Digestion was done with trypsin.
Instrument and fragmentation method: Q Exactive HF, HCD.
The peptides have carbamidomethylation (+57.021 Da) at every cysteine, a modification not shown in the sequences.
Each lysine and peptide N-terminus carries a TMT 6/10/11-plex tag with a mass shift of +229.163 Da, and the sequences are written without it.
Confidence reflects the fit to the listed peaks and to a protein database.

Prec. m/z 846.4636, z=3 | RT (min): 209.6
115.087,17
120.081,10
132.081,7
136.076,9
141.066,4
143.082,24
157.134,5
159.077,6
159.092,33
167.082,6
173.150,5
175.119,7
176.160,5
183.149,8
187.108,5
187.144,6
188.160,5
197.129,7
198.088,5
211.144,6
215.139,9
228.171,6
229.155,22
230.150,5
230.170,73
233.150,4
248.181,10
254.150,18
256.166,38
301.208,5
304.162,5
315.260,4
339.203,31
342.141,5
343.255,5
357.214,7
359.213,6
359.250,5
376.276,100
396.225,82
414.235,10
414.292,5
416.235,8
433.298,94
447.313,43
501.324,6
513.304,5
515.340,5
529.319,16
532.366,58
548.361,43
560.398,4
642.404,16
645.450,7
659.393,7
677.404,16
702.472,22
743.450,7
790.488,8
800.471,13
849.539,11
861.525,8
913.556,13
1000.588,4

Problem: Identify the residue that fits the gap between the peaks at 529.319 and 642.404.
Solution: A difference of 113.085 is observed; it matches leucine or isoleucine (L/I), residue mass 113.084.

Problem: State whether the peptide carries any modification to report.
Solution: Yes, specifically oxidation on M13.

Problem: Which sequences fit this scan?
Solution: EGLLTGISGGGTM[Oxidation]WAALETAK [99%]

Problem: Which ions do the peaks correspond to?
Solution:
376.28,y1
230.17,cleaved tag
548.36,y3
447.31,y2
256.17,AAL internal
159.09,W immonium
339.20,y4 2+
529.32,b3
677.40,y4
642.40,b4
913.56,b7
800.47,b6
416.24,b2
790.49,y5
861.53,y6
659.39,y4-H2O
743.45,b5
501.32,a3
359.21,b1
359.25,y1-NH3
1000.59,b8

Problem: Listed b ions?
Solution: b1, b2, b3, b4, b5, b6, b7 and b8.

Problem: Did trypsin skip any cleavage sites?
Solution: No.

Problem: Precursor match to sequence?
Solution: m/z (calc) = 846.4610; error = +3.0 ppm.

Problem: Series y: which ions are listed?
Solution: y1, y2, y3, y4, y5 and y6.